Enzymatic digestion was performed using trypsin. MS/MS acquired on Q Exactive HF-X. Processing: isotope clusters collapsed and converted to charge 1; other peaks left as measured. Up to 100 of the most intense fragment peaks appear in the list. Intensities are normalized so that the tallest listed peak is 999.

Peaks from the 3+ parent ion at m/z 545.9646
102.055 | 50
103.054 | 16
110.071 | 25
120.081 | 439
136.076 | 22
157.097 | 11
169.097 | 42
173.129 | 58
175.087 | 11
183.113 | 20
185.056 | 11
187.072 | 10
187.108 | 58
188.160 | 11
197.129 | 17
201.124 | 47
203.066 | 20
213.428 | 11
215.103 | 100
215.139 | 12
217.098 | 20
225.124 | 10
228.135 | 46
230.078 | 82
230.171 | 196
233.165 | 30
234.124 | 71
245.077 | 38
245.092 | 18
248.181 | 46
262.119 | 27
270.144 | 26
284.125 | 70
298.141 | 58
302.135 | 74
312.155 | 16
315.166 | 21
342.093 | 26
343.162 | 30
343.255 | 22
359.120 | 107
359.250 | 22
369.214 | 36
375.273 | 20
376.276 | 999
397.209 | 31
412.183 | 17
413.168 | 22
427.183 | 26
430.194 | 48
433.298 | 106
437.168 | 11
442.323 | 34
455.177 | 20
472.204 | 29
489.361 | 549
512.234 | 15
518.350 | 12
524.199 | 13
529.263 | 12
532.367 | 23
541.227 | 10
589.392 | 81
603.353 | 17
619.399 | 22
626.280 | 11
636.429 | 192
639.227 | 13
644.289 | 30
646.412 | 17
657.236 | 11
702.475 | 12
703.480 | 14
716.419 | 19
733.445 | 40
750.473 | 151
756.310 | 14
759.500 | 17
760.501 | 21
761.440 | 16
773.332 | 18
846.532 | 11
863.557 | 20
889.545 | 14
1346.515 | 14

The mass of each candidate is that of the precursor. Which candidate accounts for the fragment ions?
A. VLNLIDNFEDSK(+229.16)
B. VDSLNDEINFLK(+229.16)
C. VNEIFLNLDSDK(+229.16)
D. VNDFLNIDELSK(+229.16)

B.

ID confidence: 0.99
Peak labels: 376.276 y1, 489.361 y2, 120.081 F immonium, 230.171 cleaved tag, 636.429 y3, 750.473 y4, 359.120 int(NDE), 215.103 b2, 230.078 int(ND), 302.135 b3, 234.124 int(NF-CO), 284.125 b3-H2O, 173.129 int(SL-CO), 187.108 a2, 102.055 E immonium, 430.194 int(DSLN), 201.124 int(SL), 228.135 int(LN), 733.445 y4-NH3, 245.077 int(DE), 397.209 b4-H2O, 644.289 b6, 343.162 int(LND), 472.204 int(LNDE), 262.119 int(NF), 619.399 y3-NH3, 359.250 y1-NH3, 315.166 int(SLN), 863.557 y5, 183.113 int(SL-H2O), 203.066 int(DS), 773.332 b7, 512.234 b5-NH3, 756.310 b7-NH3, 529.263 b5, 846.532 y5-NH3, 185.056 int(DS-H2O), 626.280 b6-H2O